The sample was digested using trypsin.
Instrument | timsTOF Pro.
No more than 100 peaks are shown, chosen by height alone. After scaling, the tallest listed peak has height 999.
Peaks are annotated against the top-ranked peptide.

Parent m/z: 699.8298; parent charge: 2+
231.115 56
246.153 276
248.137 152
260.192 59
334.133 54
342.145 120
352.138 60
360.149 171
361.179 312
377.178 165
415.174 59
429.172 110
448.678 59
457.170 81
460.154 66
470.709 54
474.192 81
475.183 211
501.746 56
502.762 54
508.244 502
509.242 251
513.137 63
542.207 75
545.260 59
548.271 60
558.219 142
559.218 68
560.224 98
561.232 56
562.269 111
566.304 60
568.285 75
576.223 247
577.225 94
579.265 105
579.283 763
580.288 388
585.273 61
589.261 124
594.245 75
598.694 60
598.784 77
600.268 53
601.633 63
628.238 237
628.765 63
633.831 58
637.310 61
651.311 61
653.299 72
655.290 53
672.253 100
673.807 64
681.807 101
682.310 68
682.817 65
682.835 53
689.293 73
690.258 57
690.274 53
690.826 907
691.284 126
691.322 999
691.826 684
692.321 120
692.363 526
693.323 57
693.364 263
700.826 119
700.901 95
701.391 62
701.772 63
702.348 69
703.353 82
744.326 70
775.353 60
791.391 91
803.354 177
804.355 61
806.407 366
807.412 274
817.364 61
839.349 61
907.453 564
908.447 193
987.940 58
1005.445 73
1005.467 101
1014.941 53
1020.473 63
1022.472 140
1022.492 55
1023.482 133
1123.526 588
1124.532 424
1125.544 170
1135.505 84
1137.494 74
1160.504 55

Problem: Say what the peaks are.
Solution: 246.153 y2, 248.137 a2, 360.149 b3-NH3, 361.179 y3, 377.178 b3, 474.192 b4-H2O, 508.244 y4, 562.269 y10++, 576.223 b5-NH3, 577.225 b5-NH3 M+1, 579.283 y5, 580.288 y5 M+1, 690.826 precursor-H2O++, 691.322 precursor-NH3++, 691.826 precursor-NH3++ M+1, 692.321 precursor-NH3++ M+2, 692.363 y6, 693.364 y6 M+1, 803.354 b7-NH3, 804.355 b7-NH3 M+1, 806.407 y7, 807.412 y7 M+1, 907.453 y8, 1005.445 y9-NH3, 1020.473 b9-H2O, 1022.472 y9, 1023.482 y9 M+1, 1123.526 y10, 1124.532 y10 M+1, 1125.544 y10 M+2

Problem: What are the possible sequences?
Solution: QFTDTNLAFN[Deamidated]AR, probability 0.99

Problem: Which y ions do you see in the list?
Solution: y2, y3, y4, y5, y6, y7, y8, y9 and y10.

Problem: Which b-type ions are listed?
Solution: b3.

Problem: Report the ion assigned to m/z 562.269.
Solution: It is y10++ at m/z 562.269: the last 10 residues (TDTNLAFNAR), charge 2+.

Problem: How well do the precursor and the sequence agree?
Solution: With a calculated m/z of 699.8360, the error comes to -8.9 ppm.